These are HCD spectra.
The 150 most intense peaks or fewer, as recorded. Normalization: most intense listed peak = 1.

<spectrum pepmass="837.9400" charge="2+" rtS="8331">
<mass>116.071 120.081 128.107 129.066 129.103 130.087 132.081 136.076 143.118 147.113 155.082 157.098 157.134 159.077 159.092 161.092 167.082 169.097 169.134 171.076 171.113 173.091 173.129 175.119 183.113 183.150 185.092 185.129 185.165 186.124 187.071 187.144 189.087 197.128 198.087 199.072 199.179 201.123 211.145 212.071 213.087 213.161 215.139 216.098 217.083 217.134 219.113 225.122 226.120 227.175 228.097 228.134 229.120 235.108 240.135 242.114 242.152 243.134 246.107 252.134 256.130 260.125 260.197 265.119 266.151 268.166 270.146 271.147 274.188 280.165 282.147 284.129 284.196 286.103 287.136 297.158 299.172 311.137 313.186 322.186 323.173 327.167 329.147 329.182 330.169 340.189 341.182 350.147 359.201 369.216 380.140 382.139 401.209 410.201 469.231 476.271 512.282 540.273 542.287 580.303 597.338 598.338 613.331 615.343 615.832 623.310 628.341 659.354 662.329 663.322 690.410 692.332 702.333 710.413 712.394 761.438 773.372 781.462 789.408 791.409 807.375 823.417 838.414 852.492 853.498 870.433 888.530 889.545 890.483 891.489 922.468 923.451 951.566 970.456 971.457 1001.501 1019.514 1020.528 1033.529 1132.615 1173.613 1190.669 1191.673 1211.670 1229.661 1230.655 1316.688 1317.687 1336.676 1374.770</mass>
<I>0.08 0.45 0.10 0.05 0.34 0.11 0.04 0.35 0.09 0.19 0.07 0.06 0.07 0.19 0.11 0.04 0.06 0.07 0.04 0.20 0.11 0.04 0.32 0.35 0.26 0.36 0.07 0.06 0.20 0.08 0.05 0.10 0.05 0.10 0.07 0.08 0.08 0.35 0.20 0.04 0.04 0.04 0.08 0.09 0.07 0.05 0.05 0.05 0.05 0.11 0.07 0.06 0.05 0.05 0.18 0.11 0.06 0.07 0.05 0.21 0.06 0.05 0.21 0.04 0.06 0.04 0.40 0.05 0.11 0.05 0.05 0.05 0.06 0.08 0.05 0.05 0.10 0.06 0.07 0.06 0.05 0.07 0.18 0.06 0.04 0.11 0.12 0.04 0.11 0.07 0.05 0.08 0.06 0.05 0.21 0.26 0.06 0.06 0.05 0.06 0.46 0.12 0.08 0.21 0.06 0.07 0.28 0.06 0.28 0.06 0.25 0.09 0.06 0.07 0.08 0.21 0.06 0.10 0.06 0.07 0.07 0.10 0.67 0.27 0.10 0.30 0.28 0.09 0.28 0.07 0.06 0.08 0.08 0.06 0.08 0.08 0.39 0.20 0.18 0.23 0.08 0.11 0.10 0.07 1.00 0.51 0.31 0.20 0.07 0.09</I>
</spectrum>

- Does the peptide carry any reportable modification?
  Modifications to report: none.

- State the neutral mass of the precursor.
  Using (m/z − 1.00728) × 2, the mass is 1673.865 Da.

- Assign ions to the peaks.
  y_1: 147.113
y_2: 260.197
y_4: 476.271
y_6: 690.410
y_7: 761.438
y_8: 890.483
y_9: 1019.514
y_10: 1132.615
y_11: 1229.661
y_11 2+: 615.343
y_12: 1316.688
b_2: 201.123
y_1-H2O: 129.103
y_1-NH3: 130.087
y_9-H2O: 1001.501
y_11-H2O: 1211.670
b_2-H2O: 183.113
b_3-H2O: 270.146
b_4-H2O: 341.182
a_2: 173.129
int SAS-H2O: 228.097
int TSA-H2O: 242.114
int SAS: 246.107
int ASP: 256.130
int TSA: 260.125
int LSE: 330.169
int PLE: 340.189
int ASPL: 369.216
int PLEE: 469.231
b_3-H2O M+1: 271.147
y_8 M+1: 891.489
y_11 M+1: 1230.655
y_12 M+1: 1317.687

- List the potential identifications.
  VTSASPLEEATLSELK
Posterior probability: 0.99

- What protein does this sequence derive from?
  ATP synthase peripheral stalk subunit OSCP, mitochondrial (ATP5PO, P48047), residues 143 to 158.

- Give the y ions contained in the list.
  y1, y2, y4, y6, y7, y8, y9, y10, y11 and y12.